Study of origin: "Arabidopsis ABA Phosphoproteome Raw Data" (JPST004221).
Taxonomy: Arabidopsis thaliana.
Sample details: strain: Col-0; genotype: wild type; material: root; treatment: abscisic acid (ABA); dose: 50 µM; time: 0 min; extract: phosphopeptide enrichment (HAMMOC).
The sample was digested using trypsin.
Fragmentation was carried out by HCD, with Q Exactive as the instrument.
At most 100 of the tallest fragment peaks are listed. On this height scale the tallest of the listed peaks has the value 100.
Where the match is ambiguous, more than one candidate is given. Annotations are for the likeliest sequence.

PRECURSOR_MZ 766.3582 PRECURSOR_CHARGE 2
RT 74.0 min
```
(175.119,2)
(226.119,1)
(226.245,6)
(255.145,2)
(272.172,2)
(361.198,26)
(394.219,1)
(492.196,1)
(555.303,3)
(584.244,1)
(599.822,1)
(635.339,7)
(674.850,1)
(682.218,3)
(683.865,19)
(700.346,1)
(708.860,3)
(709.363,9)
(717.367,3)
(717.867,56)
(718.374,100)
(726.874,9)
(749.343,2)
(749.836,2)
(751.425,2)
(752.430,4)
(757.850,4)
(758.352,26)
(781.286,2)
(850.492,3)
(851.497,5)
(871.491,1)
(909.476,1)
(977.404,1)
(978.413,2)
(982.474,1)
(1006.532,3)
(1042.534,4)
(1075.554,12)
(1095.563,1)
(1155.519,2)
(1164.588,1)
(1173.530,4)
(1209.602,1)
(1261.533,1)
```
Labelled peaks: {"y1": 175.119, "y2": 272.172, "y4": 555.303, "y6": 751.425, "y7": 850.492, "b5": 682.218, "b6": 781.286, "b8": 977.404, "y2-NH3": 255.145, "b5-H3PO4": 584.244, "precursor-H3PO4(2+)": 717.367}
Rank 1: NRS(+79.97)EDVPVPWPR, probability 90%
Modified residues: phosphorylation on S3
Elemental formula: C64H99N20O22P
Calculated mass: 1530.6980 Da
Mass error: +2.5 ppm
Matched intensity: 7%
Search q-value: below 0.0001
Neutral mass: 1530.702 Da